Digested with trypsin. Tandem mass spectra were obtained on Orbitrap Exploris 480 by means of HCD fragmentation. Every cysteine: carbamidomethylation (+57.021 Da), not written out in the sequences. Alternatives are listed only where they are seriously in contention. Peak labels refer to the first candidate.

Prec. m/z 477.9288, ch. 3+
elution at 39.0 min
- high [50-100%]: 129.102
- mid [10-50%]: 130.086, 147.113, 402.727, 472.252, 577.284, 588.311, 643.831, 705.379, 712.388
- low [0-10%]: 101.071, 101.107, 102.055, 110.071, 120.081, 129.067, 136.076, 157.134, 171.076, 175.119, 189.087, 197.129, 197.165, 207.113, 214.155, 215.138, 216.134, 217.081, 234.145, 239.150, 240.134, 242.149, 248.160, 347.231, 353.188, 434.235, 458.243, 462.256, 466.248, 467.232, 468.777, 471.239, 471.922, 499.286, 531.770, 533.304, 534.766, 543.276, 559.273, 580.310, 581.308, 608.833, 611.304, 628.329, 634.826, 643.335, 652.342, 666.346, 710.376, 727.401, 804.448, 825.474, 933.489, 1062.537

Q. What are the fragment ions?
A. 147.113 y1 +K; 234.145 y2 +S; 347.231 y3 +L; 462.256 y4 +D; 577.284 y5 +D; 705.379 y6 +K; 804.448 y7 +V; 402.727 y7 2+; 933.489 y8 +E; 1062.537 y9 +E; 531.770 y9 2+; 588.311 y10 2+ +L; 652.342 y11 2+ +Q; 499.286 b4; 628.329 b5 +E; 727.401 b6 +V; 543.276 b9 2+ +KDD; 643.335 b11 2+ +LS; 129.102 y1-H2O; 130.086 y1-NH3; 216.134 y2-H2O; 559.273 y5-H2O; 458.243 y8-H2O 2+; 643.831 y11-NH3 2+; 239.150 b2-H2O; 240.134 b2-NH3; 120.081 b2-H2O 2+; 611.304 b5-NH3; 710.376 b6-NH3; 534.766 b9-NH3 2+; 634.826 b11-NH3 2+; 101.107 a1; 471.922 precursor-H2O 3+; 472.252 precursor-NH3 3+; 214.155 QL-CO internal; 242.149 QL internal; 101.071 Q immonium; 102.055 E immonium

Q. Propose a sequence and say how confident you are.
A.
* KQLEEVKDDLSK | 0.99

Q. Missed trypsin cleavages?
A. The sequence shows 2: after K1 and K7.

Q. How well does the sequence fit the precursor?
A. Calculation gives m/z 477.9278, hence an error of +2.0 ppm.

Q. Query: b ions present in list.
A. b4, b5, b6, b9 and b11.

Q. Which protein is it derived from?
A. CAP-Gly protein (BILFYP9_04628, A0A6N2XEA1, Bacteroides intestinalis), residues 190 to 201; it is shared, with other genes numbering 3.